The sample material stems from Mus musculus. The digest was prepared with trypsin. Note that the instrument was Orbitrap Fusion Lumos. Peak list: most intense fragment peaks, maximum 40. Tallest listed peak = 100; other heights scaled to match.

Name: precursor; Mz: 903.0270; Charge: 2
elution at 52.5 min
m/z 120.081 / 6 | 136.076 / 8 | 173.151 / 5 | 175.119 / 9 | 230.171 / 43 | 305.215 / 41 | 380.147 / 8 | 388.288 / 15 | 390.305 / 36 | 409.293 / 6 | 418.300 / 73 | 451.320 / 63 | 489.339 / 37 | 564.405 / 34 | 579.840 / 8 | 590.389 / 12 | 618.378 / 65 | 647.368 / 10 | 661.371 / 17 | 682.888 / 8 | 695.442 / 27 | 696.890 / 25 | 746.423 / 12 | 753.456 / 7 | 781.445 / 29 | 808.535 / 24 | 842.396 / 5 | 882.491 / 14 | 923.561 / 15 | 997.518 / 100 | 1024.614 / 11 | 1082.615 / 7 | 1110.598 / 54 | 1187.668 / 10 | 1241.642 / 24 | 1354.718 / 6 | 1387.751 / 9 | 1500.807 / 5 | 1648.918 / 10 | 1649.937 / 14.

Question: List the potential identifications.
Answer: (+304.21)-LAEYTDLMLK(+304.21) (99%)

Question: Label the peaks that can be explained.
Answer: 451.320: y(1) | 564.405: y(2) | 695.442: y(3) | 808.535: y(4) | 923.561: y(5) | 1024.614: y(6) | 1187.668: y(7) | 1387.751: y(9) | 418.300: b(1) | 489.339: b(2) | 618.378: b(3) | 781.445: b(4) | 882.491: b(5) | 997.518: b(6) | 1110.598: b(7) | 1241.642: b(8) | 1354.718: b(9) | 390.305: a(1) | 590.389: a(3) | 1082.615: a(7) | 380.147: internal-YTD | 136.076: immonium Y | 305.215: tag ion